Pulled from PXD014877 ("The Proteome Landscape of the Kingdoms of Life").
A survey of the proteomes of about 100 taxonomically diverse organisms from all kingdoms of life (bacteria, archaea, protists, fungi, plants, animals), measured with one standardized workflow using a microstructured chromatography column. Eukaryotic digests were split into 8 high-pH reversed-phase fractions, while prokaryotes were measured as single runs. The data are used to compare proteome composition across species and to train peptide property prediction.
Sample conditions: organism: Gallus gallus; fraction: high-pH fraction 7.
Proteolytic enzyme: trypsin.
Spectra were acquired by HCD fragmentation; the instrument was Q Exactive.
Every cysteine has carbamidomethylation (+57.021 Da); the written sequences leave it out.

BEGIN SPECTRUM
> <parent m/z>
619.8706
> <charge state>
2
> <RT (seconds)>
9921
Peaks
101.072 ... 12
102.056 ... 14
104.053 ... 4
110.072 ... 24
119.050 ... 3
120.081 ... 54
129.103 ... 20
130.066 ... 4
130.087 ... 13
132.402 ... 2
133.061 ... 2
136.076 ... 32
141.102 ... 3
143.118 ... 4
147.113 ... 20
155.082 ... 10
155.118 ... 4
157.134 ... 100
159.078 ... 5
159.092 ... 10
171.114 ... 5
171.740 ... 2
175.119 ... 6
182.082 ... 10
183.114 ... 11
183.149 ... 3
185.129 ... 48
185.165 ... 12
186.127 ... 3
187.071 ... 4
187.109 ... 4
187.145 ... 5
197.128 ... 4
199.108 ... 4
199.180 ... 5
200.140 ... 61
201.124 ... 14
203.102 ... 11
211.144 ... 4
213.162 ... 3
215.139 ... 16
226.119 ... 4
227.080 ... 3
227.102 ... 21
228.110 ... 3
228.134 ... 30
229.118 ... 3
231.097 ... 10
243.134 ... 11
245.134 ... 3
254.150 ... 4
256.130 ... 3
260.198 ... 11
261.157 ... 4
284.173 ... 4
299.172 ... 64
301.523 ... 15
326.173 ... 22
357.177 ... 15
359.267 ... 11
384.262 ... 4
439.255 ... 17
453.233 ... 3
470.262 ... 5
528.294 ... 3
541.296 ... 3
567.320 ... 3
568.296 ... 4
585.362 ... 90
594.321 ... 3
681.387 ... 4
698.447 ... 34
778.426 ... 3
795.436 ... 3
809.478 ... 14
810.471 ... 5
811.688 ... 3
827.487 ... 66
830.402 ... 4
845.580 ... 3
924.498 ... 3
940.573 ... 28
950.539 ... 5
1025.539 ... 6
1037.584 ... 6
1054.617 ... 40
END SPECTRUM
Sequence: AINIEIPEVLK (prob. 99%)
Elemental formula: C57H99N13O17
Explained intensity: 70%
Bonds covered: 8 of 10
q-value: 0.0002
From protein: MSL complex subunit 3 (MSL3, A0A1D5PS75)
Protein positions: 172-182
Precursor neutral mass: 1237.727 Da
Residues whose order the peaks leave open: A1-I2, P7-E8
Fragment annotation:
mz,ion
102.056,immonium E
129.103,y1-18
130.087,y1-17
147.113,y1
157.134,a2
183.149,internal IP-28
185.129,b2
185.165,internal VL-28
199.108,internal PE-28
200.140,internal IN-28
201.124,internal EV-28
211.144,internal IP
213.162,internal VL
215.139,internal IE-28
227.102,internal PE
228.134,internal IN
229.118,internal EV
243.134,internal IE
260.198,y2
299.172,b3
326.173,internal PEV
357.177,internal NIE
359.267,y3
439.255,internal IPEV
470.262,internal INIE
541.296,b5
585.362,y5
698.447,y6
809.478,y7-18
827.487,y7
940.573,y8
1037.584,y9-17
1054.617,y9